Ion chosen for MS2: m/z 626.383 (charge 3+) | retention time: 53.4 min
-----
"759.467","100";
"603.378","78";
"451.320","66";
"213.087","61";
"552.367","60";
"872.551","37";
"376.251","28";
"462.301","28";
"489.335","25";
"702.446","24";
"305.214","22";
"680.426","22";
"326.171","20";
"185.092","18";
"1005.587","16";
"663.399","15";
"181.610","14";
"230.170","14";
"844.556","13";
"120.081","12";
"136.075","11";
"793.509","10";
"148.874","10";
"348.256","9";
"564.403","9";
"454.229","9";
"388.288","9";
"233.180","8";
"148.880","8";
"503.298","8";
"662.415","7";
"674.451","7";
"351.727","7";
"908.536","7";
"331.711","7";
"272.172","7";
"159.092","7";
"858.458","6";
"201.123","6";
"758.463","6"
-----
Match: [+304.2071]-ALNVGLPDLQTK[+304.2071]
Probability correct: 0.99
Mods: a TMTpro tag on the N-terminus and a TMTpro tag on K12
Backbone bonds with an ion: 11 of 11
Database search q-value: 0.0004
Protein: Trinucleotide repeat-containing gene 6B protein (TNRC6B, Q9UPQ9)
Organism: Homo sapiens
Termini: one end was not made by the enzyme
Residues the ladder does not order: none
Assigned peaks: int(PD-CO) 185.09 | int(PD) 213.09 | tag ion 305.21 | int(LPD) 326.17 | y3-H2O++ 331.71 | a1+ 348.26 | b1+ 376.25 | y1+ 451.32 | int(PDLQ) 454.23 | b2+ 489.34 | y6++ 503.30 | y2+ 552.37 | b3+ 603.38 | y3-H2O+ 662.42 | y3-NH3+ 663.40 | a4+ 674.45 | y3+ 680.43 | b4+ 702.45 | b5+ 759.47 | y4+ 793.51 | a6+ 844.56 | b6+ 872.55 | y5+ 908.54 | y6+ 1005.59

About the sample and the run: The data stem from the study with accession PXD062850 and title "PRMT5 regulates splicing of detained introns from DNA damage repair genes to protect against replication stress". The sample material stems from Homo sapiens. Recorded for this sample: material: Merkel cell carcinoma cells. The protein sample was treated with trypsin for digestion. Mass spectrometer: Orbitrap Eclipse. Fragmentation method: HCD.